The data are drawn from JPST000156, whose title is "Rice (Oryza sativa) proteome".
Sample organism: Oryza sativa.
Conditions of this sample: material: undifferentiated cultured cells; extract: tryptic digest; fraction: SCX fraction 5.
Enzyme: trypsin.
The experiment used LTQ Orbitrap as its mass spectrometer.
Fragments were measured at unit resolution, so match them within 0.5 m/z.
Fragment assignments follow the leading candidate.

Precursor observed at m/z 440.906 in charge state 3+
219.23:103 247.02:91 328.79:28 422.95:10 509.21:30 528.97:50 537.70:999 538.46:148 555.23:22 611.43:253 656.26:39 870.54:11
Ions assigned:
a2	219.23
b2	247.02
y6++	328.79
y9++	509.21
y10-H2O++	528.97
y10++	537.70
y5	555.23
y11++	611.43
y6	656.26
y8	870.54
Shortlist:
1. VFGFTITGGEHR, 99%
Modified residues: none; Formula: C60H89N17O17; Theoretical neutral mass: 1319.6622 Da; Explained intensity: 91%; Backbone bonds with an ion: 6 of 11; From protein: Abscisic acid receptor PYL10 (PYL10, Q7XBY6); Measured neutral mass: 1319.696 Da; Residues the ladder does not order: T5-I6, G8-R12